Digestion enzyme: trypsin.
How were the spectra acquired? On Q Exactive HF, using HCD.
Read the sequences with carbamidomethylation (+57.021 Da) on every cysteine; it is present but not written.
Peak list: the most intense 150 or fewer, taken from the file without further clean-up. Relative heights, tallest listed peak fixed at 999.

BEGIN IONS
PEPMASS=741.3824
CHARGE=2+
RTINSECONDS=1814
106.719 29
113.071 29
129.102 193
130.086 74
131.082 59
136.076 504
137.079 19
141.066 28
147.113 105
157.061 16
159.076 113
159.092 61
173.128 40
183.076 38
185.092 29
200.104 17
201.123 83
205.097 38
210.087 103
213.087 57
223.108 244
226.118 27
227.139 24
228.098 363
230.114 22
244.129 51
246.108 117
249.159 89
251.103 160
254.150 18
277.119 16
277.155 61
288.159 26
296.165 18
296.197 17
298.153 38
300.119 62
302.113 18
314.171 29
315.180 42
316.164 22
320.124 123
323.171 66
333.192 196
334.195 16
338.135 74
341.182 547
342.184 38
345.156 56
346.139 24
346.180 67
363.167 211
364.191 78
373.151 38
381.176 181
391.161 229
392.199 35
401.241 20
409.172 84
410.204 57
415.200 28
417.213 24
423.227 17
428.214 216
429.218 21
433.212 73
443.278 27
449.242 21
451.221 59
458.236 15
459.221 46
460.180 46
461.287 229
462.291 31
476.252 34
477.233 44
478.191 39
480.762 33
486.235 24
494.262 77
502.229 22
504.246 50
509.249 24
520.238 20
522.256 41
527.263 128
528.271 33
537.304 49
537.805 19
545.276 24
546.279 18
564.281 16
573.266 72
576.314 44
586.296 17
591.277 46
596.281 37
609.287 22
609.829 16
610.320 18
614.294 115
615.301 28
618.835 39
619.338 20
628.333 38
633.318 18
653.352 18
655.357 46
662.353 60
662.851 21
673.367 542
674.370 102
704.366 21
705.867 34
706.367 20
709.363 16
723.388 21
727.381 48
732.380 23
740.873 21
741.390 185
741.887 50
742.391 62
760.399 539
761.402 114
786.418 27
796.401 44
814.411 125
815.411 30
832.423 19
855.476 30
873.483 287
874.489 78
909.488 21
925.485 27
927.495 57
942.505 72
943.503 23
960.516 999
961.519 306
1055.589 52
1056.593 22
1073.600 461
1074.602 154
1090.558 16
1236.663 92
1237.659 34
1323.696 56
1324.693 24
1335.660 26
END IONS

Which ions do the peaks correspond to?
y8 960.52 | int PDK 341.18 | y5 673.37 | y6 760.40 | imm. Y 136.08 | y9 1073.60 | b3-H2O 228.10 | y8 iso1 961.52 | y7 873.48 | int SY-CO 223.11 | y3 461.29 | b4-H2O 391.16 | int SPDK 428.21 | y2 333.19 | y1-H2O 129.10 | parent++ 741.39 | a4 381.18 | int SY 251.10 | y9 iso1 1074.60 | int PDKW 527.26 | int SSY-H2O 320.12 | b3 246.11 | y6 iso1 761.40 | b2 159.08 | y1 147.11 | y5 iso1 674.37 | y10 1236.66 | int YL-CO 249.16 | b4 409.17 | int LS 201.12 | y7 iso1 874.49 | a5 494.26 | y1-NH3 130.09 | int SSY 338.14 | y8-H2O 942.51 | int SPD 300.12 | parent++ iso2 742.39 | int YL 277.16 | imm. W 159.09 | y11++ 662.35 | a2 131.08 | int SSYL 451.22 | int PD 213.09 | y11 1323.70 | y9-H2O 1055.59 | int DK 244.13 | parent++ iso1 741.89 | b5-H2O 504.25 | y9++ 537.30 | b6-H2O 591.28 | y5-H2O 655.36 | y4 576.31 | y2-H2O 315.18 | b5 522.26 | int LS-CO 173.13 | y10++ 618.84 | int PDK iso1 342.18 | y10 iso1 1237.66 | y12++ 705.87 | int PDKW iso1 528.27 | y8++ 480.76 | y3 iso1 462.29 | y7-H2O 855.48 | int SP 185.09 | b2-H2O 141.07 | y3-H2O 443.28 | b12 1335.66 | y11 iso1 1324.69 | parent-H2O++ 732.38 | y8-H2O iso1 943.50 | y2-NH3 316.16 | b6 609.29 | y9-H2O iso1 1056.59 | b7-H2O 704.37 | int SPDK iso1 429.22 | y11++ iso1 662.85 | y12++ iso1 706.37 | y10++ iso1 619.34 | int LSLS 401.24 | y9++ iso1 537.81 | imm. Y iso1 137.08 | y11-H2O++ 653.35 | y10-NH3++ 610.32 | y2 iso1 334.20 | y10-H2O++ 609.83

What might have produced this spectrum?
ASSYLSLSPDKWK - 99%

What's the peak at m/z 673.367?
The ion y5 gives the peak at m/z 673.367; it corresponds to the last 5 residues (PDKWK), charge 1+.

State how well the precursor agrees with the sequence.
The error is -4.0 ppm relative to the theoretical m/z of 741.3854.

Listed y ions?
y1, y2, y3, y4, y5, y6, y7, y8, y9, y10, y11 and y12.